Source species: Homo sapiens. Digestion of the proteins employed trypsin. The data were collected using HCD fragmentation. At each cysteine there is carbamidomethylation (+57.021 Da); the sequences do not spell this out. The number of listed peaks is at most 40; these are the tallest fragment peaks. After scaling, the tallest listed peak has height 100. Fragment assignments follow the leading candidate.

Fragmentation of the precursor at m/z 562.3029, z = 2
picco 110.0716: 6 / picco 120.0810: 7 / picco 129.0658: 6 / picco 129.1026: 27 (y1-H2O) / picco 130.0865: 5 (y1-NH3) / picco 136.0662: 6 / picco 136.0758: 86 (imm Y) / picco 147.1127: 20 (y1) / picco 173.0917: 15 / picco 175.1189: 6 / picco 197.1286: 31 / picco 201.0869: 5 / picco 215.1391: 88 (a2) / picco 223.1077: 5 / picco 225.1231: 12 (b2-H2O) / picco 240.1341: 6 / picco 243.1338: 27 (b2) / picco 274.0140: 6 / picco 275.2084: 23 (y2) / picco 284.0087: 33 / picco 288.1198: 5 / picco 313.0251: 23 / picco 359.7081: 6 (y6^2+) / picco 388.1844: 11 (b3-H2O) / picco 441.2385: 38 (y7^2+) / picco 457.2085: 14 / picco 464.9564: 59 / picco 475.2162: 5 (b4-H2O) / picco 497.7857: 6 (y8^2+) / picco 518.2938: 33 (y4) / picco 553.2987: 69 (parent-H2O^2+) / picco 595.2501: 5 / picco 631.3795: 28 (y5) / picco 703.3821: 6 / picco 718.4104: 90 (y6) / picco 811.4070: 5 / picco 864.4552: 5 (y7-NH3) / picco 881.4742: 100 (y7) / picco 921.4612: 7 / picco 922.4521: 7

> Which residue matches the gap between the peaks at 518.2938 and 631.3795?
They sit 113.0857 apart, and that matches leucine or isoleucine (L/I) (residue mass 113.0841).

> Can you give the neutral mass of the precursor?
It comes to 1122.591 Da, via (m/z − 1.00728) × 2.

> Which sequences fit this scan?
ELYSLNEKK (99%)

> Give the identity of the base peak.
m/z 881.4742 = y7; the last 7 residues (YSLNEKK), charge 1+.

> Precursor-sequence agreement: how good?
Expected m/z 562.3033; deviation -0.7 ppm.